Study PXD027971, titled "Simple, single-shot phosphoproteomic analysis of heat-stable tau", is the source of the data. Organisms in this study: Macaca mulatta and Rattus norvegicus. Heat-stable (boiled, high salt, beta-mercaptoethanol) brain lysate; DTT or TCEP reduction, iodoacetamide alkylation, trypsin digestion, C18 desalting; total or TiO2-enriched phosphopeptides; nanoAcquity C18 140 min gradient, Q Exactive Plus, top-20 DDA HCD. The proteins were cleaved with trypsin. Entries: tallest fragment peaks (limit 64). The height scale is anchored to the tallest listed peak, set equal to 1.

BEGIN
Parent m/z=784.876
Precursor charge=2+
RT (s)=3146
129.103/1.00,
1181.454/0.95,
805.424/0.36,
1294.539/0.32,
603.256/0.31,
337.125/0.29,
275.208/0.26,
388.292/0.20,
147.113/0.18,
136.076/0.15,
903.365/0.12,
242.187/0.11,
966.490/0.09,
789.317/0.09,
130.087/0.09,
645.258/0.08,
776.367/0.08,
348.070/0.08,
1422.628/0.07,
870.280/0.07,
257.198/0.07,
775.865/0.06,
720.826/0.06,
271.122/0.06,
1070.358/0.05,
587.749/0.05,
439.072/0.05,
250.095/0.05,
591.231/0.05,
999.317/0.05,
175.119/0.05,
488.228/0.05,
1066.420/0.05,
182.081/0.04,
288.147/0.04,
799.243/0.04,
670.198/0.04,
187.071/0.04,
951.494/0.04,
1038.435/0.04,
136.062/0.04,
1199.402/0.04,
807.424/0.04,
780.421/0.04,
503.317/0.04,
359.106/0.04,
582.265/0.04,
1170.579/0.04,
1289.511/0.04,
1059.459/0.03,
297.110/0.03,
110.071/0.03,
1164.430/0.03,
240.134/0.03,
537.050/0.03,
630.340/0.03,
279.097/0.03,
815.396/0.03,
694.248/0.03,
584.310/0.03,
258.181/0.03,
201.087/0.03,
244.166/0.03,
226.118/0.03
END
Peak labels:
y1	147.113
y2	275.208
y3	388.292
y4	503.317
y6	780.421
y8	966.490
b2	288.147
b4	488.228
b5	603.256
b7	789.317
b8	903.365
b9	1066.420
b10	1181.454
b10++	591.231
b11	1294.539
b12	1422.628
y1-H2O	129.103
y1-NH3	130.087
y2-H2O	257.198
y2-NH3	258.181
b2-NH3	271.122
b10-NH3	1164.430
a9	1038.435
precursor-H2O++	775.865
precursor-NH3++	776.367
int GE	187.071
int AE	201.087
int IK	242.187
int YD	279.097
Y immonium	136.076
Interpretation: MRAEDGENYDIKK
Confidence: 99%
Mods: none
Chemical formula: C65H105N19O24S
Calculated monoisotopic mass: 1567.7301 Da
Intensity explained: 70%
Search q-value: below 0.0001
Residues whose order the peaks leave open: M1-R2, A3-E4, G6-E7